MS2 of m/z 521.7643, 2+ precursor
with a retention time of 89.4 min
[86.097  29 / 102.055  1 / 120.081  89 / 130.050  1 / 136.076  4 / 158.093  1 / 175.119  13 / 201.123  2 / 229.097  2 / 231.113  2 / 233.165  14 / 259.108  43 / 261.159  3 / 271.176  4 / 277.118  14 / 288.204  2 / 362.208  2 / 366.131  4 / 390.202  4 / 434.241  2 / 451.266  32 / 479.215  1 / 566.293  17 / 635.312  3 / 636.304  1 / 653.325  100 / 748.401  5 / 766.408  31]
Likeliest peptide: [+42.0106]-SFLSDYLR - confident
Modifications: acetylation on the N-terminus
Calculated monoisotopic mass: 1041.5131 Da
Precursor error: +0.9 ppm
Matched intensity: 99%
Bond coverage: 7 of 7
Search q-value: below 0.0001
Protein match: amidase (SMACR_01628, A0A8S8ZWM5)
Location: 2-9
Precursor neutral mass: 1041.514 Da
Residues the ladder does not order: none
Interpreted peaks: imm(L/I) = 86.097, a1 = 102.055, imm(F) = 120.081, b1 = 130.050, imm(Y) = 136.076, y1-NH3 = 158.093, y1 = 175.119, int(LS) = 201.123, int(FL-CO) = 233.165, b2-H2O = 259.108, int(FL) = 261.159, y2-NH3 = 271.176, b2 = 277.118, y2 = 288.204, a3 = 362.208, int(SDY) = 366.131, b3 = 390.202, y3-NH3 = 434.241, y3 = 451.266, int(LSDY) = 479.215, y4 = 566.293, y5-H2O = 635.312, y5-NH3 = 636.304, y5 = 653.325, y6-H2O = 748.401, y6 = 766.408

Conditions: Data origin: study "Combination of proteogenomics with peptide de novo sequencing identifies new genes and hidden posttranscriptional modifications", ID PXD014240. The specimen is from Sordaria macrospora. Sample conditions: strain: R19027 (wild type); genotype: wild type; genome: PRJNA391581; material: mycelium; time: 7 days; medium: BMM liquid medium; method: trypsin digestion, pH 8. Digestion: trypsin.